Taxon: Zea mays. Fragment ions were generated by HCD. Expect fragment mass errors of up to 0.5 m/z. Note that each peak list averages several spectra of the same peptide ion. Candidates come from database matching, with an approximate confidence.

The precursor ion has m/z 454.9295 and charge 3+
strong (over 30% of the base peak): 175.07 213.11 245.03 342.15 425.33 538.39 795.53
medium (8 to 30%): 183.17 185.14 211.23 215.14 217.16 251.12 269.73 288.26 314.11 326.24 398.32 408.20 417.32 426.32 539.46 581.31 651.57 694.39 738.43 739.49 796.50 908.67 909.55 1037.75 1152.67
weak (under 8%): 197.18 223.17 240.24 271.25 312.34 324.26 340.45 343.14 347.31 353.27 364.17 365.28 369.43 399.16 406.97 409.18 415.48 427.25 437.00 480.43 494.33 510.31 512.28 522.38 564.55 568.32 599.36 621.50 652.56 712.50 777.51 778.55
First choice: LPDEIGSIIHLR [99%]
Molecular formula: C61H103N17O18
Calculated mass: 1361.7667 Da
Explained intensity: 67%
Cleavages seen: 11 of 11
Residues the ladder does not order: none
Fragment ions: 175.07 -> y1 | 183.17 -> a2 | 211.23 -> b2 | 213.11 -> y3^2 | 269.73 -> y4^2 | 271.25 -> y2-NH3 | 288.26 -> y2 | 326.24 -> b3 | 398.32 -> y7^2 | 408.20 -> y3-NH3 | 417.32 -> y11^3 | 425.33 -> y3 | 426.32 -> y3+i | 510.31 -> y9-H2O^2 | 538.39 -> y4 | 539.46 -> y4+i | 568.32 -> b5 | 651.57 -> y5 | 652.56 -> y5+i | 694.39 -> b7-H2O | 712.50 -> b7 | 738.43 -> y6 | 739.49 -> y6+i | 777.51 -> y7-H2O | 795.53 -> y7 | 796.50 -> y7+i | 908.67 -> y8 | 909.55 -> y8+i | 1037.75 -> y9 | 1152.67 -> y10